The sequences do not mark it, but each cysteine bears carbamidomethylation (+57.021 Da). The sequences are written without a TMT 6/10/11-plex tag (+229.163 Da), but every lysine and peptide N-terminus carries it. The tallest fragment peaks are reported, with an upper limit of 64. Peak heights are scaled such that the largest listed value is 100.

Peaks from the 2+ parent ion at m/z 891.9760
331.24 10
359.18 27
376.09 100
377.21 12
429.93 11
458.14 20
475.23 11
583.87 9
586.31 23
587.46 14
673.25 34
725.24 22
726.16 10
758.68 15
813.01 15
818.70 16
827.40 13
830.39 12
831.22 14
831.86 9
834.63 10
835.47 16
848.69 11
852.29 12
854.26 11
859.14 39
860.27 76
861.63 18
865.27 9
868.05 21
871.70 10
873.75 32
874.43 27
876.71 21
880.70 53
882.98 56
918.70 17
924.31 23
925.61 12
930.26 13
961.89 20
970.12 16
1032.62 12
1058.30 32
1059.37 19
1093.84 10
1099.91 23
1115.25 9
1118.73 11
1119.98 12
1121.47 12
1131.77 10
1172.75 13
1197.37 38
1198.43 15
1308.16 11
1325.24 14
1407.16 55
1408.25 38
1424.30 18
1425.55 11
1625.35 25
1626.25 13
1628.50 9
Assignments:
- 331.24: a1+
- 359.18: b1+
- 376.09: y1+
- 377.21: y1+ M+1
- 429.93: a2+
- 458.14: b2+
- 586.31: b3+
- 673.25: b4+
- 725.24: y4+
- 726.16: y4+ M+1
- 859.14: b5+
- 882.98: precursor-H2O++
- 924.31: y6+
- 930.26: b6+
- 1058.30: b7+
- 1059.37: b7+ M+1
- 1197.37: y8+
- 1198.43: y8+ M+1
Peptide call: EVQSWAQSFDK (0.99)
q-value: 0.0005

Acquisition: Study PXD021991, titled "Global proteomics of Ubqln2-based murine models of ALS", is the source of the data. Organisms in this study: Homo sapiens and Mus musculus. Conditions of this sample: material: hippocampus; tmt channels: Ubqln2 knockout and wild type littermates mixed; method: TMT10-plex SPS-MS3, Orbitrap Fusion; fraction: 8. Digestion of the proteins employed trypsin. The technique used to fragment the peptides was CID. MS2 resolution: low (0.5 m/z tolerance).